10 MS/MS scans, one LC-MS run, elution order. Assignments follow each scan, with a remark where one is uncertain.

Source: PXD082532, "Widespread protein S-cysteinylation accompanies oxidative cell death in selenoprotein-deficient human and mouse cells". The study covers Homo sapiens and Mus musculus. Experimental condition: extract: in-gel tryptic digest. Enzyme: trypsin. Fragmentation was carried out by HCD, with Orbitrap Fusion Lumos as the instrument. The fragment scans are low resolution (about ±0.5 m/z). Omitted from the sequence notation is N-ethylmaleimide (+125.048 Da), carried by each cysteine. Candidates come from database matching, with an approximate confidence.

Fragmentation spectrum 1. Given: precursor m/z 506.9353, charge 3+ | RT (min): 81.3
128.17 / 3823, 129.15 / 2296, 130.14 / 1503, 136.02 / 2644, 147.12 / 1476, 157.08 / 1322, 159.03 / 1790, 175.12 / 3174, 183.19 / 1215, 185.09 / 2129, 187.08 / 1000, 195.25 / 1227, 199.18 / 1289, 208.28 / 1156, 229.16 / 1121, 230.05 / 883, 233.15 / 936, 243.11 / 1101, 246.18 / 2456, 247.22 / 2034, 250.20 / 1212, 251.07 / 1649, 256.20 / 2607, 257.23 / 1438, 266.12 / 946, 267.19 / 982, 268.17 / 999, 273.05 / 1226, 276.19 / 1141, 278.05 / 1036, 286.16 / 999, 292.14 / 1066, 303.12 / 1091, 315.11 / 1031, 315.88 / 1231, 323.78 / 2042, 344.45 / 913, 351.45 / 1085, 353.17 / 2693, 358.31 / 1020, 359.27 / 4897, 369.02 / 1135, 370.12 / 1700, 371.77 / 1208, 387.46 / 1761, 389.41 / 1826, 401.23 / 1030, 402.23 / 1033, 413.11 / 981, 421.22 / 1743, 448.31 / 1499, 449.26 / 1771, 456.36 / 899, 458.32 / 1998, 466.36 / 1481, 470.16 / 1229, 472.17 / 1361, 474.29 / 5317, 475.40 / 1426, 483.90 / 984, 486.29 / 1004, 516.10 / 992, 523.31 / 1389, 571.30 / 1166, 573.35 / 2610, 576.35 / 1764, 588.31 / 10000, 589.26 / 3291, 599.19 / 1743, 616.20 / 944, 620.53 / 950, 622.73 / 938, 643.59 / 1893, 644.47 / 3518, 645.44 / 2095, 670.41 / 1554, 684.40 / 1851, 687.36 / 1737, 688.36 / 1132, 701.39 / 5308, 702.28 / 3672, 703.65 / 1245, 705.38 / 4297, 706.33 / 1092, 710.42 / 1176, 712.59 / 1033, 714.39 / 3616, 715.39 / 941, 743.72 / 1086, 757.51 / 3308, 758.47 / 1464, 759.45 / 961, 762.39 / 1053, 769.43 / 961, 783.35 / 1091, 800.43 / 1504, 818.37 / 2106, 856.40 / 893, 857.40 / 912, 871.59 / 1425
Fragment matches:
mz,ion
136.02,Imm-Y
157.08,b1
175.12,y1
246.18,y2
267.19,b2-H2O
268.17,b2-NH3
351.45,y6++
359.27,y3
448.31,b3
466.36,b7++
474.29,y4
475.40,y4 iso1
523.31,b8++
571.30,y5-NH3
576.35,b4
588.31,y5
589.26,y5 iso1
687.36,b5-H2O
701.39,y6
705.38,b5
706.33,b5 iso1
818.37,b6
Possible identities: {"[Acetyl]-NKYQELINDIAR": "90%"}
Mass error: +0.2 ppm | Intensity explained: 34% | Cleavages seen: 10 of 11 | From protein: Ras GTPase-activating-like protein IQGAP1 (IQGAP1, P46940) | Protein's organism: Homo sapiens

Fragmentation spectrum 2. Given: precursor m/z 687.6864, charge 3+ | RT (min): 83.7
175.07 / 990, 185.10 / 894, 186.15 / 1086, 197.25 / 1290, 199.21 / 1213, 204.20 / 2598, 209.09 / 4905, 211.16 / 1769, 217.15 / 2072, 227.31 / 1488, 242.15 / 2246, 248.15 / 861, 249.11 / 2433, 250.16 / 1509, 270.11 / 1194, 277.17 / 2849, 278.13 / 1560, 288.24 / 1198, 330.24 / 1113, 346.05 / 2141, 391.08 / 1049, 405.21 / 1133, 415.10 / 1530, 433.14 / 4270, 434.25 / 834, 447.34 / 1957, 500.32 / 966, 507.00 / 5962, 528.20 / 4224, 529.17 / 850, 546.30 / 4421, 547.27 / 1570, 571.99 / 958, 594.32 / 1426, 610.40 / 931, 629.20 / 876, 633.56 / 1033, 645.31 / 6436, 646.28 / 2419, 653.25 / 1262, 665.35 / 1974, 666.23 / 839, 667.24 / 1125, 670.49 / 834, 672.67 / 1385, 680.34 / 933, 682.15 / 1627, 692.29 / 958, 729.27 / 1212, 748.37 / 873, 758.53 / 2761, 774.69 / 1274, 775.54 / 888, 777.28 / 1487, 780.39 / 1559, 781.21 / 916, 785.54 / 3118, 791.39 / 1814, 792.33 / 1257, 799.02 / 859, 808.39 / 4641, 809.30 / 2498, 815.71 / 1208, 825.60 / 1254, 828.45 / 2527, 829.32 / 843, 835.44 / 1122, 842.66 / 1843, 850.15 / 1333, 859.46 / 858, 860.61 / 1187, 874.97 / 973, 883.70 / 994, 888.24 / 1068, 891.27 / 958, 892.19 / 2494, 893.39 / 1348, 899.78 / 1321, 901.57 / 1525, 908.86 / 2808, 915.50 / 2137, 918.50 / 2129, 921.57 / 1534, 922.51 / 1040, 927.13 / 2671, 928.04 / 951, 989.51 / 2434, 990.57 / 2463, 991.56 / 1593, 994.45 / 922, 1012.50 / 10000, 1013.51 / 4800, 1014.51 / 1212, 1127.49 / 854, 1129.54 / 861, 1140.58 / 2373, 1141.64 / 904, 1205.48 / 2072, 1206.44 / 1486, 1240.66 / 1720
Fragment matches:
mz,ion
186.15,y2-H2O
204.20,y2
209.09,b2
217.15,b4++
346.05,b3
433.14,b4
434.25,b4 iso1
447.34,y5
507.00,y10++
528.20,b5-H2O
529.17,b5-H2O iso1
546.30,b5
547.27,b5 iso1
594.32,y6
645.31,b6
646.28,b6 iso1
665.35,y7
666.23,y7 iso1
758.53,y14++
780.39,a7
808.39,b7
809.30,b7 iso1
828.45,y8
829.32,y8 iso1
915.50,y9
927.13,y17++
1012.50,y10
1013.51,y10 iso1
1140.58,y11
1141.64,y11 iso1
Possible identities: {"GEHSIVYLKPSYAFGSVGK with a sodium ion in place of a proton (+21.982 Da) (unlocalised)": "90%"}

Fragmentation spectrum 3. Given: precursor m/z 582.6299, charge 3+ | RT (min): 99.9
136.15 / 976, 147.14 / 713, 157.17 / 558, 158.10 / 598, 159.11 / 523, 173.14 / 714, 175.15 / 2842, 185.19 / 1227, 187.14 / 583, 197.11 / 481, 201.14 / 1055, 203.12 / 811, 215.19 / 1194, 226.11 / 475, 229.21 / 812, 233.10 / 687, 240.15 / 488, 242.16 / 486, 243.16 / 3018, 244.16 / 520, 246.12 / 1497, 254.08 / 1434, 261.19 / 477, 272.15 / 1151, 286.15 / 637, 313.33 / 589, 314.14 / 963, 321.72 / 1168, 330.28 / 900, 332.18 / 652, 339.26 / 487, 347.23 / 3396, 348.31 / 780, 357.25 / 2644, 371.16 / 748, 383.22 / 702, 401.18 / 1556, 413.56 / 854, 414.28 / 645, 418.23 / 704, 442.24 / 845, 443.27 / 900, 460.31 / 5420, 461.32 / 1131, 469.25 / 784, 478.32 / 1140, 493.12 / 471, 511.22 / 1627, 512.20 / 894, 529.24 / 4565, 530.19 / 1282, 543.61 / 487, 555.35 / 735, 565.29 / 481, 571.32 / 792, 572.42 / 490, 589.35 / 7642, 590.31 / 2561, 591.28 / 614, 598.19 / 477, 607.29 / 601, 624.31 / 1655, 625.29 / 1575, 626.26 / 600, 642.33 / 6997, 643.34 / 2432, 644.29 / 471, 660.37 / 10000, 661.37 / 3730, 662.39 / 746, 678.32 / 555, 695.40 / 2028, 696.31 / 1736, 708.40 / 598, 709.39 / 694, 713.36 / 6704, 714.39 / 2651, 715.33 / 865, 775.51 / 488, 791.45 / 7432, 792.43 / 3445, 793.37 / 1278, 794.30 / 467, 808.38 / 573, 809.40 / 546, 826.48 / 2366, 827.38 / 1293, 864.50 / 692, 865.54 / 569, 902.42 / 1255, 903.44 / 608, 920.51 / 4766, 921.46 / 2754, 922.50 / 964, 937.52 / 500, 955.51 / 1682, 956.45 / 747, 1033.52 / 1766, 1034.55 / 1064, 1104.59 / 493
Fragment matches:
mz,ion
157.17,y1-H2O
158.10,y1-NH3
175.15,y1
246.12,y2
254.08,b2-H2O
272.15,b2
347.23,y3
383.22,b3-H2O
401.18,b3
443.27,y4-NH3
460.31,y4
461.32,y4 iso1
478.32,b8++
511.22,b4-H2O
529.24,b4
530.19,b4 iso1
571.32,y5-H2O
589.35,y5
590.31,y5 iso1
624.31,b5-H2O
642.33,b5
660.37,y6
661.37,y6 iso1
695.40,b6-H2O
713.36,b6
714.39,b6 iso1
791.45,y7
792.43,y7 iso1
826.48,b7
827.38,b7 iso1
902.42,y8-H2O
920.51,y8
921.46,y8 iso1
937.52,b8-H2O
955.51,b8
956.45,b8 iso1
1033.52,y9
1034.55,y9 iso1
1104.59,y10
Possible identities: {"[Acetyl]-TQEQLALEMAELTAR": "50%"}

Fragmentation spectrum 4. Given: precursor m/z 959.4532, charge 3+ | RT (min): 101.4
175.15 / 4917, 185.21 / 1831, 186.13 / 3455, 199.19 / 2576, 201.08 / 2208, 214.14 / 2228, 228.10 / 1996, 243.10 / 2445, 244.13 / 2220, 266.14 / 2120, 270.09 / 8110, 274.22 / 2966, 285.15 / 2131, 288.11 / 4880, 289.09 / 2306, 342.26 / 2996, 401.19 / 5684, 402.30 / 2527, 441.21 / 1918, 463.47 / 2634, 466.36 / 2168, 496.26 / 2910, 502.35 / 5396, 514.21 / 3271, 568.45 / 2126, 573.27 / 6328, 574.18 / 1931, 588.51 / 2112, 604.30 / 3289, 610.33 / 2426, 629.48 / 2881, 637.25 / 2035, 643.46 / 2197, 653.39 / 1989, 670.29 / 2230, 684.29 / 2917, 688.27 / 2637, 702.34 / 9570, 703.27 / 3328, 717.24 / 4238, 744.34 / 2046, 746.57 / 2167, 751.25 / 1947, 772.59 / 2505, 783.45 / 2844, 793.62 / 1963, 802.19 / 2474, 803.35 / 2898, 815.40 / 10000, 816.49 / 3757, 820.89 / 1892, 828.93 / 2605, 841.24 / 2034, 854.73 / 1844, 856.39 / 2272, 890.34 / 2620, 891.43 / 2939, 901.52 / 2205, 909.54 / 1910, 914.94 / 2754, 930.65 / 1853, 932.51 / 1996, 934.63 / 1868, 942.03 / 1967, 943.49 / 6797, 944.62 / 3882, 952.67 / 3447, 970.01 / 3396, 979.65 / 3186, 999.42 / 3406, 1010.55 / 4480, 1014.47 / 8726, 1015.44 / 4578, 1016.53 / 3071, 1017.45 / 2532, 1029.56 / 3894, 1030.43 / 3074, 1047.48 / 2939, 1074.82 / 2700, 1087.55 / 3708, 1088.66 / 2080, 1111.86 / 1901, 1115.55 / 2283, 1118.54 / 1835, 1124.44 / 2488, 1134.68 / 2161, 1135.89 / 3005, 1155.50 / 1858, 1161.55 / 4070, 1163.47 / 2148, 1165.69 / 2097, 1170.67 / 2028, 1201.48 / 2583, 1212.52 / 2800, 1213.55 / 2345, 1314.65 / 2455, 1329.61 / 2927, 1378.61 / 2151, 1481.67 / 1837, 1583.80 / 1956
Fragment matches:
mz,ion
175.15,y1
274.22,y2
288.11,b3
401.19,b4
502.35,y3
514.21,b5
573.27,y4
574.18,y4 iso1
629.48,b6
684.29,y5-H2O
702.34,y5
703.27,y5 iso1
815.40,y6
816.49,y6 iso1
856.39,b8
943.49,y7
944.62,y7 iso1
1010.55,y16++
1014.47,y8
1015.44,y8 iso1
1074.82,y17++
1087.55,b19++
1161.55,y9
Possible identities: {"SSILLDVKPWDDETDM[Oxidation]AQLEACVR as its M+1 isotope": "98%"}
Intensity explained: 36% | Cleavages seen: 15 of 23 | From protein: Elongation factor 1-delta (EEF1D, P29692) | Protein's organism: Homo sapiens

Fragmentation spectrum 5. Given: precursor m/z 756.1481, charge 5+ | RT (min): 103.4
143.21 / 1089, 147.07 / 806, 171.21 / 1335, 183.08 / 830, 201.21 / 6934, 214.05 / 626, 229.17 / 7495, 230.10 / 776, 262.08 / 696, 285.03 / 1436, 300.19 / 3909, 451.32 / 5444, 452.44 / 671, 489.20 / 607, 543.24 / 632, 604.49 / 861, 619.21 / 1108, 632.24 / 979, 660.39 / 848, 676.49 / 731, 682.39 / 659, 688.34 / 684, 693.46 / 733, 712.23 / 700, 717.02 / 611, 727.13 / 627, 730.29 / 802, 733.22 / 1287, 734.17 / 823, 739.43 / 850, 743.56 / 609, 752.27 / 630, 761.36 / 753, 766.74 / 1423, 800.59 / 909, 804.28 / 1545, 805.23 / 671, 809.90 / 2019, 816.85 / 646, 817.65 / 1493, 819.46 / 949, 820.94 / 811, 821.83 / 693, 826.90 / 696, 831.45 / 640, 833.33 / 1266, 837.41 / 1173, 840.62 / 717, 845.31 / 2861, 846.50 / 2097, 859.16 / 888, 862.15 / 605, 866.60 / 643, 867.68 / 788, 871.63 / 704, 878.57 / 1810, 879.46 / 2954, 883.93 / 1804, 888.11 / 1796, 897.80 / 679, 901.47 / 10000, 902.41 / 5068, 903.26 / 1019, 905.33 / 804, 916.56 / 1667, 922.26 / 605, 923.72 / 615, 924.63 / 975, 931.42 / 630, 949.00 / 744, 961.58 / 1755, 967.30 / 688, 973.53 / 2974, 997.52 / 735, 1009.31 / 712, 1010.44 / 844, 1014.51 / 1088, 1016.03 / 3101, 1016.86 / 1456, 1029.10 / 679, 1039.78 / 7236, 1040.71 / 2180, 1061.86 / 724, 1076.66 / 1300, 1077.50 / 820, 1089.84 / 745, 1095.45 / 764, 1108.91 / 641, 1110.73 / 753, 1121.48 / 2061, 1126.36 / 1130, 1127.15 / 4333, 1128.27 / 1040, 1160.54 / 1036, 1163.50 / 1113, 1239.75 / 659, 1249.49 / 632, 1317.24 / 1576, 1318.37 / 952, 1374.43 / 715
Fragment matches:
mz,ion
147.07,y1
201.21,a2
229.17,b2
300.19,b3
451.32,y7++
489.20,y3
619.21,b17+++
660.39,b6
693.46,y11++
733.22,y5
804.28,y6
805.23,y6 iso1
831.45,y13++
878.57,y21+++
901.47,y7
902.41,y7 iso1
961.58,y15++
997.52,y8-NH3
1014.51,y8
1016.03,y25+++
1039.78,y26+++
1317.24,y21++
Possible identities: {"VEAVNM[Oxidation]AEGIIHDTETKMEEFKDQLPADECNK as its M+1 isotope": "90%"}
Intensity explained: 44% | Cleavages seen: 14 of 31

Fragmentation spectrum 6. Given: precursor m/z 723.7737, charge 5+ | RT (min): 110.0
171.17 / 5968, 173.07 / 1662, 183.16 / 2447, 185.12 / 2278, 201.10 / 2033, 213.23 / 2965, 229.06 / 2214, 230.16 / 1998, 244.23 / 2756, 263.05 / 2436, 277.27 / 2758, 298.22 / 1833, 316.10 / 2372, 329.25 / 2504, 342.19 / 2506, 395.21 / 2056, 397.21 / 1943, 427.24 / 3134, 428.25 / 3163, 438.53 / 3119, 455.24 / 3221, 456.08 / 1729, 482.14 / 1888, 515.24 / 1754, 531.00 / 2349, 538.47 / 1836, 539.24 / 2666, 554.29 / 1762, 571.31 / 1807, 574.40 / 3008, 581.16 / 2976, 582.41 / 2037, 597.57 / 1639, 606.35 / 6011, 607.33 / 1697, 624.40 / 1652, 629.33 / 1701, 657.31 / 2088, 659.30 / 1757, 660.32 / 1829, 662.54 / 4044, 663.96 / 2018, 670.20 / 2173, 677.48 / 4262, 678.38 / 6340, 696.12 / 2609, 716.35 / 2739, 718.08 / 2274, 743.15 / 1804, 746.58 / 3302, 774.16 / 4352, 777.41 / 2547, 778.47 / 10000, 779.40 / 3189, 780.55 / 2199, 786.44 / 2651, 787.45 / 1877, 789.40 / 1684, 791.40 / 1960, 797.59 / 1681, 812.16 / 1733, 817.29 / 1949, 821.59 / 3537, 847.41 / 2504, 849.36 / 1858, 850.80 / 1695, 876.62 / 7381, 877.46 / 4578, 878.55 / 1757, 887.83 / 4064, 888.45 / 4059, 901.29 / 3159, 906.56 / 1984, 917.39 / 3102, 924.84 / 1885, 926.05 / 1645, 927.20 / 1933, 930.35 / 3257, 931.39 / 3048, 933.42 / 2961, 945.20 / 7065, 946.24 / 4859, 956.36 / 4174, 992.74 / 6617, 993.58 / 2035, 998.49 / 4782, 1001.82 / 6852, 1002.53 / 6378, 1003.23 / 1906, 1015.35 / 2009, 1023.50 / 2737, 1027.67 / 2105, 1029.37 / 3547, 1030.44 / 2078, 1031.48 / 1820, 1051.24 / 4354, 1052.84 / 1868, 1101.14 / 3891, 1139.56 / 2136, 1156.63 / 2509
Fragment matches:
mz,ion
171.17,b2
244.23,y2
342.19,b4
455.24,b5
482.14,y4
554.29,b6
774.16,y14++
876.62,y8
877.46,y8 iso1
945.20,y16++
1001.82,y17++
1023.50,y9
1051.24,y18++
Possible identities: {"AVGNIVTGTDEQTQVVLNCDALSHFPALLTHPK as its M+1 isotope": "95%"}
Intensity explained: 19% | Cleavages seen: 12 of 32

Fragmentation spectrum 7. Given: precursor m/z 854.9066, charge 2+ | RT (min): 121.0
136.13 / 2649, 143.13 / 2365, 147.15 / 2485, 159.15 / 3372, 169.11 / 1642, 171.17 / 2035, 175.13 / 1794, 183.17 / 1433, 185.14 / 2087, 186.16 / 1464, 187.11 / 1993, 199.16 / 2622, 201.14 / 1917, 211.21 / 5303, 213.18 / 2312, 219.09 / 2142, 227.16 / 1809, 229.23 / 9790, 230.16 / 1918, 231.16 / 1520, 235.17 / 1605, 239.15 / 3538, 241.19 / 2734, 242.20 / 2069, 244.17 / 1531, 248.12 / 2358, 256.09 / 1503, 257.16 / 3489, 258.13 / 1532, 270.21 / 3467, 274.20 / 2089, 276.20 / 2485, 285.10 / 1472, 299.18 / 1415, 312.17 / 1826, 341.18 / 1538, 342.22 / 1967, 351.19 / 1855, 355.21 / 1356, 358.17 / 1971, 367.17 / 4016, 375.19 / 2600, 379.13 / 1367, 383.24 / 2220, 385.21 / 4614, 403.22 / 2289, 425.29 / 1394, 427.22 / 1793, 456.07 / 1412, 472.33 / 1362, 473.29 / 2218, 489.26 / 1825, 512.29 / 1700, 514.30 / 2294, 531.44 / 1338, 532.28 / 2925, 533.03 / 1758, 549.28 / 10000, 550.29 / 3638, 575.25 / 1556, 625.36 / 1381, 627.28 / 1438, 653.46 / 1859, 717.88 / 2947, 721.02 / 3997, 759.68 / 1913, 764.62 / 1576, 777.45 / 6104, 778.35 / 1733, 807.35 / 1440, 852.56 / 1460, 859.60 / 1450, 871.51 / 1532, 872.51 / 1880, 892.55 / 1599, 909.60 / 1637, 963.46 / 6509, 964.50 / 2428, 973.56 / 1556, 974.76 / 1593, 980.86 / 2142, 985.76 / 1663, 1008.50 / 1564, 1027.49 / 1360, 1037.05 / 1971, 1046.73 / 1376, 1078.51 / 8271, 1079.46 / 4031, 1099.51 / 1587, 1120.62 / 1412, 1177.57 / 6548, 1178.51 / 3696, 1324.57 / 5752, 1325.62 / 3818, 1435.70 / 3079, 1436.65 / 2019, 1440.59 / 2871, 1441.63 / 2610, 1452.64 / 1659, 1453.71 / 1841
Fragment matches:
mz,ion
147.15,y1
159.15,Imm-W
229.23,a2
239.15,b2-H2O
257.16,b2
276.20,y2-H2O
351.19,y3
367.17,b3-H2O
385.21,b3
514.30,b4-H2O
532.28,b4
549.28,y5
550.29,y5 iso1
777.45,y6
778.35,y6 iso1
963.46,y7
964.50,y7 iso1
1078.51,y8
1079.46,y8 iso1
1177.57,y9
1178.51,y9 iso1
1324.57,y10
1325.62,y10 iso1
1452.64,y11
1453.71,y11 iso1
Possible identities: {"[Acetyl]-TIQFVDWCPTGFK": "75%"}

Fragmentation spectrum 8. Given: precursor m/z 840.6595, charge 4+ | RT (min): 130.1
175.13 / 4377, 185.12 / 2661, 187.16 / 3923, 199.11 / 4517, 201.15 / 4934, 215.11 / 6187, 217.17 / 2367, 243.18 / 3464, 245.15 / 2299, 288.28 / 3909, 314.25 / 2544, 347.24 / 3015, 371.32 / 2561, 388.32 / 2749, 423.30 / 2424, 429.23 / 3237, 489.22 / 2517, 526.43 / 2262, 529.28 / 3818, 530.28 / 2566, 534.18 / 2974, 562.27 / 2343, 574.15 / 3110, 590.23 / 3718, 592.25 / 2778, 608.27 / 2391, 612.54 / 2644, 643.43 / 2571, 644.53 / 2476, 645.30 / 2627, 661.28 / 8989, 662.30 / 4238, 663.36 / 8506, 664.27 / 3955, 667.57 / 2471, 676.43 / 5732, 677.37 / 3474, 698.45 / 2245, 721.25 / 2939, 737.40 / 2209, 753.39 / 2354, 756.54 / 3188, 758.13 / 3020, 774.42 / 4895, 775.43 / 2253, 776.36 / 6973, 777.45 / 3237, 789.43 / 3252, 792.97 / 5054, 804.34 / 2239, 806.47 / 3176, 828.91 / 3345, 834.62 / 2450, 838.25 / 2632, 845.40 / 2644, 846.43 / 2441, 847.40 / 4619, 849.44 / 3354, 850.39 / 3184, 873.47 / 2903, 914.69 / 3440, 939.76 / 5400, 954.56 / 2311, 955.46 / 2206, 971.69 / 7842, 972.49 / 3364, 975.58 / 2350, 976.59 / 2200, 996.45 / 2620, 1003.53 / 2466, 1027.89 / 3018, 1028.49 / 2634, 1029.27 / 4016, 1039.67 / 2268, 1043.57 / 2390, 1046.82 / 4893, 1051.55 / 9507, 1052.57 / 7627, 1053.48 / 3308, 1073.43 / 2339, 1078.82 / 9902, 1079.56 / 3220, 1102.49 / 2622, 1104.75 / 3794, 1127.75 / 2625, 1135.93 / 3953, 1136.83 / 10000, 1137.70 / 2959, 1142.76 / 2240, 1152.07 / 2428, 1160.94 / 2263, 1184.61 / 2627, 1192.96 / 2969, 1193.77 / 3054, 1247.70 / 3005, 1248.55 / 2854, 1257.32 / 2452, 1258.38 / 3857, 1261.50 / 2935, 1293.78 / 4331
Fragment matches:
mz,ion
175.13,y1
187.16,a2
215.11,b2
288.28,y2
529.28,y4
592.25,b5
645.30,b6-H2O
663.36,b6
664.27,b6 iso1
667.57,y11++
676.43,y5
776.36,b7
777.45,b7 iso1
789.43,y6
847.40,b8
914.69,y15++
971.69,y16++
1003.53,y8
1027.89,y17++
1078.82,y18++
1135.93,b20++ or y19++
1192.96,y20++
1257.32,y21++
Possible identities: {"[Acetyl]-TAFDDAIAELDTLNEDSYKDSTLIM[Oxidation]QLLR": "70%"}

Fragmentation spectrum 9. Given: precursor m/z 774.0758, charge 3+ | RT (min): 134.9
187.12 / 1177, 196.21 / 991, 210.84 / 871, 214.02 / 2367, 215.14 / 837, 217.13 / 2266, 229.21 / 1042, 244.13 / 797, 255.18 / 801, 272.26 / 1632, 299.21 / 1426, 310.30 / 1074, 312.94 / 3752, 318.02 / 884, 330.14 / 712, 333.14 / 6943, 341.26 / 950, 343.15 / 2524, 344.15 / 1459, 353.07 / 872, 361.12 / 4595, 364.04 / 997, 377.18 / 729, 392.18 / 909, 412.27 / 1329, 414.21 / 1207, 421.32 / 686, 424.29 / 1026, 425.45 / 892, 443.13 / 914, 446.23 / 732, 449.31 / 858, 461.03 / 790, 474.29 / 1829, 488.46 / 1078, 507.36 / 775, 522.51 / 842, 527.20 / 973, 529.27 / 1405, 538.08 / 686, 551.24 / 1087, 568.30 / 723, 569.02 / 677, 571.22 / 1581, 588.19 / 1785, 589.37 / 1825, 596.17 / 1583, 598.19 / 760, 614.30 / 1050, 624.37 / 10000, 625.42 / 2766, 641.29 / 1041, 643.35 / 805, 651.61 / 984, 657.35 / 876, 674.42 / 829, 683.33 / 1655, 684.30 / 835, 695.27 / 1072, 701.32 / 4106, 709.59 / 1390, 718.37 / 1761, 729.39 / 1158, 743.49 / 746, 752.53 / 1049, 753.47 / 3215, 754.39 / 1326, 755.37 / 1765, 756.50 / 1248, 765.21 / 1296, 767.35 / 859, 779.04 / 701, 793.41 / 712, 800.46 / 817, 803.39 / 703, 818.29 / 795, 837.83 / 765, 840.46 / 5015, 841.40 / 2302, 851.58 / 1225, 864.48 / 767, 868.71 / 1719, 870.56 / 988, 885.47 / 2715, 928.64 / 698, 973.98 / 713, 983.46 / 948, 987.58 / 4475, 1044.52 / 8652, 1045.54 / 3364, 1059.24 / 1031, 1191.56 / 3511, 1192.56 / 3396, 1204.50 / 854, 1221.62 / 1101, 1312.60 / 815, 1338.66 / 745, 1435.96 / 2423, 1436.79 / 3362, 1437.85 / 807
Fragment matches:
mz,ion
214.02,b2
272.26,y2
312.94,y6++
333.14,a3
343.15,y3
361.12,b3
377.18,y7++
414.21,y4
446.23,a4
474.29,b4
527.20,y5
571.22,b5-NH3
588.19,b5
596.17,y11++
624.37,y6
625.42,y6 iso1
683.33,b6-H2O
701.32,b6
718.37,y13++
753.47,y7
755.37,b7-NH3
840.46,y8
841.40,y8 iso1
885.47,b8
987.58,y9
1044.52,y10
1045.54,y10 iso1
1191.56,y11
1338.66,y12
Possible identities: {"[Acetyl]-NGFLNLALPFFGFSEPLAAPR": "70%"}

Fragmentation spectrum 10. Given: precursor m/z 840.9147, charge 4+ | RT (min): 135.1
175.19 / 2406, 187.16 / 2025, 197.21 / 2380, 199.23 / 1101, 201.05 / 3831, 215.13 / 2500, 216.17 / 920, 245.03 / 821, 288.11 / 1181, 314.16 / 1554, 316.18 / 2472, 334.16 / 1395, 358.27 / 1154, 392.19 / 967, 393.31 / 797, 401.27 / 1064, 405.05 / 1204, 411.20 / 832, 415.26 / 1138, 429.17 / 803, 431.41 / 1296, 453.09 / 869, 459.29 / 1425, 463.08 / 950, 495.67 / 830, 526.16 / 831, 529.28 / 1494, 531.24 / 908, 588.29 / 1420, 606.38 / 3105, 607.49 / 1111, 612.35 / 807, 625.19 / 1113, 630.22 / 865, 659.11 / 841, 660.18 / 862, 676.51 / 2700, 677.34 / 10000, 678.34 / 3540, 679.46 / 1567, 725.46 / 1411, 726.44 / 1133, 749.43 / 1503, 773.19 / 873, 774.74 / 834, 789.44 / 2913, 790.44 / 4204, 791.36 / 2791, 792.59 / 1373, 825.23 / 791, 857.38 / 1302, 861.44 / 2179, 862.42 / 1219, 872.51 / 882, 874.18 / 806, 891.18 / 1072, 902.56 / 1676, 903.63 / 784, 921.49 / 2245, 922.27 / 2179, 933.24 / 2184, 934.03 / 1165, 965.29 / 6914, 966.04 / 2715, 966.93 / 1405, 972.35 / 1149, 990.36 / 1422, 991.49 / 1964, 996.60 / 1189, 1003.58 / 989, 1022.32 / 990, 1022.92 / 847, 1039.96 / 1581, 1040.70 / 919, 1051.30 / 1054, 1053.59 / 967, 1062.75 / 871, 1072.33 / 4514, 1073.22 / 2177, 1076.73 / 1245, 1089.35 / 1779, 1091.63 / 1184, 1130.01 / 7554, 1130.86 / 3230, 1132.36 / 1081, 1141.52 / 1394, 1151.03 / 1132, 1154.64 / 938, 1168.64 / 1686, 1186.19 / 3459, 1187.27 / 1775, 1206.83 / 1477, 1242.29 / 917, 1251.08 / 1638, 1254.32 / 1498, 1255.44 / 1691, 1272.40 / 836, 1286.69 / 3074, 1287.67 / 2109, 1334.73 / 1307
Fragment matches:
mz,ion
175.19,y1
187.16,a2
215.13,b2
401.27,y3
459.29,b4-H2O
529.28,y4
588.29,b5-H2O
606.38,b5
607.49,b5 iso1
676.51,y5
677.34,b6
678.34,b6 iso1
789.44,y6
790.44,b7
791.36,b7 iso1
825.23,b15++
861.44,b8
862.42,b8 iso1
902.56,y7
903.63,y7 iso1
921.49,y15++
933.24,b17++
965.29,y16++
1003.58,y8
1072.33,y18++
1130.01,y19++
1186.19,y20++
Possible identities: {"[Acetyl]-TAFDEAIAELDTLSEESYKDSTLIM[Oxidation]QLLR": "75%"}